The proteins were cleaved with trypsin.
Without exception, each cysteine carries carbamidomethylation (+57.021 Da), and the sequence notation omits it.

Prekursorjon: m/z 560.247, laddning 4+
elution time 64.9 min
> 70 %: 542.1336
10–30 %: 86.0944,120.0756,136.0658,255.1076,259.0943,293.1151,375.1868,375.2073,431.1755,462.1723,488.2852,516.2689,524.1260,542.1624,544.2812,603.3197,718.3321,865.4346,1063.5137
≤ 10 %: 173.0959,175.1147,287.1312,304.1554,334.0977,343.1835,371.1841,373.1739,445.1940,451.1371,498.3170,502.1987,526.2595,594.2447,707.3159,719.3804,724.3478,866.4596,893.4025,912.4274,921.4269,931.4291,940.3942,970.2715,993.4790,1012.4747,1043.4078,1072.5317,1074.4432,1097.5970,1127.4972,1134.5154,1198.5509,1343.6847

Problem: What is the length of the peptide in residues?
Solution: Peptide length = 19 residues.

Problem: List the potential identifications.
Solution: ATEEIYEGFADM(+15.99)FDDLAER (prob. 0.99)

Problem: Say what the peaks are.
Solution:
y1 175.1147
y2 304.1554
y3 375.2073
y4 488.2852
y5 603.3197
y6 718.3321
y7 865.4346
y8 1012.4747
y9 1127.4972
y10 1198.5509
b2 173.0959
b4 431.1755
b5 544.2812
b6 707.3159
b8 893.4025
y2-NH3 287.1312
y10-CH4SO 1134.5154
b5-H2O 526.2595
a5 516.2689
immonium L/I 86.0944

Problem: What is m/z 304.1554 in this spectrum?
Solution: What appears at m/z 304.1554 is y2, namely the last 2 residues (ER), charge 1+.